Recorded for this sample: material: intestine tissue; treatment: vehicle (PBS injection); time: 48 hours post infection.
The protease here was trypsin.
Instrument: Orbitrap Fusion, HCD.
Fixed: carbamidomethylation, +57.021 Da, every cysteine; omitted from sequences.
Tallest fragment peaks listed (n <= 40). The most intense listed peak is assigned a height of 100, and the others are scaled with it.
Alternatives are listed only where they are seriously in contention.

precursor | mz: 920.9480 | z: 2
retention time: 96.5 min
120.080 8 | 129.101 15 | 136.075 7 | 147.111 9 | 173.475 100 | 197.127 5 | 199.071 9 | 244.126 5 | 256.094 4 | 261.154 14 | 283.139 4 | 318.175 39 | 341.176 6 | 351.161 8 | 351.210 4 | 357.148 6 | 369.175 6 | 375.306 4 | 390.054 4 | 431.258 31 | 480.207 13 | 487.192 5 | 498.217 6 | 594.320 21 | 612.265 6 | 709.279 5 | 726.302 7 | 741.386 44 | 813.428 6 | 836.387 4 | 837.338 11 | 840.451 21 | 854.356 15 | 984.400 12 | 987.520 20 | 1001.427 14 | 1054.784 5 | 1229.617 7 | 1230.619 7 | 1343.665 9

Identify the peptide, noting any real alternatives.
[Gln->pyro-Glu]-QLGSENNQFVFYLGNK - secure

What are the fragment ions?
{"147.111": "y1", "261.154": "y2", "318.175": "y3", "431.258": "y4", "594.320": "y5", "741.386": "y6", "840.451": "y7", "987.520": "y8", "1229.617": "y10", "1343.665": "y11", "369.175": "b4", "498.217": "b5", "612.265": "b6", "726.302": "b7", "854.356": "b8", "1001.427": "b9", "129.101": "y1-H2O", "244.126": "y2-NH3", "351.161": "b4-H2O", "480.207": "b5-H2O", "709.279": "b7-NH3", "837.338": "b8-NH3", "984.400": "b9-NH3", "197.127": "a2", "357.148": "internal NNQ", "120.080": "imm F", "136.075": "imm Y", "1230.619": "y10 iso1"}

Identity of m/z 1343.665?
m/z 1343.665: y11, the last 11 residues (NNQFVFYLGNK), charge 1+.

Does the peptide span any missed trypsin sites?
The peptide contains none.